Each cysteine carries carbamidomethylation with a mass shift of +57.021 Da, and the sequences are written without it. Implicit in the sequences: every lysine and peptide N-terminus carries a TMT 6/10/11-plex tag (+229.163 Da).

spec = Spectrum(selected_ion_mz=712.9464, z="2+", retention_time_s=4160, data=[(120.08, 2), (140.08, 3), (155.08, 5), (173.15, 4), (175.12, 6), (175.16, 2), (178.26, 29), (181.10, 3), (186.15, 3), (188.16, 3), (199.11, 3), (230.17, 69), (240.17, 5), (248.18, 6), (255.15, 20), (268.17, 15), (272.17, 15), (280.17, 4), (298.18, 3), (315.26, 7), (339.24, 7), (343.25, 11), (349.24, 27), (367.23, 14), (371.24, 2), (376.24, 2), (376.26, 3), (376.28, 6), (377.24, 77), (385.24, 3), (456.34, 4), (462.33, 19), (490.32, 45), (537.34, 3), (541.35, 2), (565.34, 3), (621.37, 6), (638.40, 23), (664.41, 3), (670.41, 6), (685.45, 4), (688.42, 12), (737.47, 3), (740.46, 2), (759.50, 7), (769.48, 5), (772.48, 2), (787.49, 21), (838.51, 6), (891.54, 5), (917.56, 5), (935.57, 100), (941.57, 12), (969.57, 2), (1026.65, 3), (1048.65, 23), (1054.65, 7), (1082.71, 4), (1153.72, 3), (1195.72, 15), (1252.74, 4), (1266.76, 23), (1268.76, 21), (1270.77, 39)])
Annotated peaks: {"y(1) +R": 175.12, "y(2) +P": 272.17, "y(3) +V": 371.24, "y(5) +GL": 541.35, "y(6) +P": 638.40, "y(7) +V": 737.47, "y(8) +T": 838.51, "y(9) +P": 935.57, "y(10) +I": 1048.65, "b(1) +F": 377.24, "b(2) +I": 490.32, "b(4) +PT": 688.42, "b(5) +V": 787.49, "b(7) +PG": 941.57, "b(8) +L": 1054.65, "b(9) +V": 1153.72, "y(2)-NH3": 255.15, "y(6)-NH3": 621.37, "y(9)-H2O": 917.56, "b(4)-H2O": 670.41, "b(5)-H2O": 769.48, "a(1)": 349.24, "a(2)": 462.33, "a(5)": 759.50, "a(8)": 1026.65, "int(PG)": 155.08, "int(PT-H2O)": 181.10, "int(PT)": 199.11, "int(PGL)": 268.17, "int(PTV-H2O)": 280.17, "int(PTV)": 298.18, "int(VPGL)": 367.23, "int(PTVPGL)": 565.34, "Imm-F": 120.08, "intact tag": 230.17}
Assignment: FIPTVPGLVPR - near certain, 99%
PTMs: only the fixed ones
Chemical formula: C66[13C]4H114N15[15N]O15
Mass error: +2.0 ppm
Cleavage: one end was not made by the enzyme
Order not shown by the fragments: none

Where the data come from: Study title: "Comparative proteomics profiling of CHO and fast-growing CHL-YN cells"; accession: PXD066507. Origin (species): Cricetulus griseus. Cleavage enzyme: trypsin. Instrument: Orbitrap Fusion Lumos; fragmentation: HCD.